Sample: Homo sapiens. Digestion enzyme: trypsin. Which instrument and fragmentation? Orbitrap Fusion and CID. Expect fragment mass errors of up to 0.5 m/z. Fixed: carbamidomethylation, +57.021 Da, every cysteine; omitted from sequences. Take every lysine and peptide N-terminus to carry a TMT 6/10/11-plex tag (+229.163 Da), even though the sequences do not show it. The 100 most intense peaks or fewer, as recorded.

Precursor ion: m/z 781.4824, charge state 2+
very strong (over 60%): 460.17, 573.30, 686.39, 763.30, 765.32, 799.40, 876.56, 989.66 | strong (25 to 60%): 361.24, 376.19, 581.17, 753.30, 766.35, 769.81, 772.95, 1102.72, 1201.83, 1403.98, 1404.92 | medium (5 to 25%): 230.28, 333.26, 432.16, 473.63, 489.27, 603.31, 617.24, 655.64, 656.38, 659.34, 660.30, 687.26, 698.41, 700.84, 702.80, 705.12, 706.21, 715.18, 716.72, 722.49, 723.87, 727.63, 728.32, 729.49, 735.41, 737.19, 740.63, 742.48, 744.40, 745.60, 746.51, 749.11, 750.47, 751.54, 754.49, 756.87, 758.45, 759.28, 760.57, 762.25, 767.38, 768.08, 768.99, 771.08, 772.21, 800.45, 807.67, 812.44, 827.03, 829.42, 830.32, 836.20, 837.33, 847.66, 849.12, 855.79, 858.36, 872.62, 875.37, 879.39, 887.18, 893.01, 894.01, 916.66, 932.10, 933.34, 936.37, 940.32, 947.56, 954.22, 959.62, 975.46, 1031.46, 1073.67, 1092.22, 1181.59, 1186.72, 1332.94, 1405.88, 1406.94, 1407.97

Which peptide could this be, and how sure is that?
MVILLCNLK (99%)

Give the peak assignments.
376.19,y1
489.27,y2
603.31,y3
763.30,y4
876.56,y5
989.66,y6
1102.72,y7
1201.83,y8
361.24,b1
460.17,b2
573.30,b3
686.39,b4
799.40,b5
959.62,b6
1073.67,b7
1186.72,b8
333.26,a1
432.16,a2
687.26,b4 isotope
800.45,b5 isotope

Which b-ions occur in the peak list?
b1, b2, b3, b4, b5, b6, b7 and b8.

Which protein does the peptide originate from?
Aminoacyl tRNA synthase complex-interacting multifunctional protein 1 (AIMP1, Q12904), residues 206 to 214.

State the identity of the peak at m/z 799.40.
For m/z 799.40, the assignment is b5: the first 5 residues (MVILL), charge 1+.